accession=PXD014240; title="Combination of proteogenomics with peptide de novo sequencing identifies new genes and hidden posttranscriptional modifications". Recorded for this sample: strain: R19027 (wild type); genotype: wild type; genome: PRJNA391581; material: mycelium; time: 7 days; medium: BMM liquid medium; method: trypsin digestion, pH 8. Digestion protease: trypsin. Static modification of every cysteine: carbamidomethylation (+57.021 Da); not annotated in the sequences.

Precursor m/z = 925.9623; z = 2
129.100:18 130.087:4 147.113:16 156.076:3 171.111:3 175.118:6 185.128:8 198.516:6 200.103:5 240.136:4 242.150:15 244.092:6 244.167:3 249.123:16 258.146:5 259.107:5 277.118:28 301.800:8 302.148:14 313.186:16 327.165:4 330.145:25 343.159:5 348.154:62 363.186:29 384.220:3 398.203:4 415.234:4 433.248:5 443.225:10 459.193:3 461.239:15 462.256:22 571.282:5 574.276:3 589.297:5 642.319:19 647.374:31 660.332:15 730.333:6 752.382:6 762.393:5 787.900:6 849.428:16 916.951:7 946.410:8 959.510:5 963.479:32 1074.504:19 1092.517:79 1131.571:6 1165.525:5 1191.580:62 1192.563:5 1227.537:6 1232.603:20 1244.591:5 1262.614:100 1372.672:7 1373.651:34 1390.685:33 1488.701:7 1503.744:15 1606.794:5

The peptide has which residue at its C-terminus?
Lysine, i.e. K.

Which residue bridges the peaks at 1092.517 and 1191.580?
Delta = 99.063; match: valine (V) (residue mass 99.068).

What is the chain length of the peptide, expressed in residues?
Residues: 17.

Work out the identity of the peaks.
147.11 = y1 +K; 363.19 = y3 +SE; 462.26 = y4 +V; 647.37 = y6 +GK; 762.39 = y7 +D; 849.43 = y8 +S; 963.48 = y9 +N; 1092.52 = y10 +E; 1191.58 = y11 +V; 1262.61 = y12 +A; 1390.69 = y13 +Q; 1503.74 = y14 +L; 752.38 = y14(2+); 787.90 = y15(2+) +A; 277.12 = b2 +EF; 348.15 = b3 +A; 461.24 = b4 +L; 589.30 = b5 +Q; 660.33 = b6 +A; 129.10 = y1-18; 130.09 = y1-17; 258.15 = y2-18; 1074.50 = y10-18; 1244.59 = y12-18; 1372.67 = y13-18; 1373.65 = y13-17; 259.11 = b2-18; 330.15 = b3-18; 443.23 = b4-18; 571.28 = b5-18; 642.32 = b6-18; 249.12 = a2; 916.95 = p-18(2+); 171.11 = int(AV); 185.13 = int(AL); 200.10 = int(QA); 242.15 = int(LQ); 244.09 = int(EN); 313.19 = int(ALQ); 343.16 = int(VEN)

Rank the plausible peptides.
  EFALQAVENSDGKVSEK [0.99]

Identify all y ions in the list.
y1, y3, y4, y6, y7, y8, y9, y10, y11, y12, y13, y14 and y15.

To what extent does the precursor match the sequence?
Calc. m/z 925.9602, error +2.3 ppm.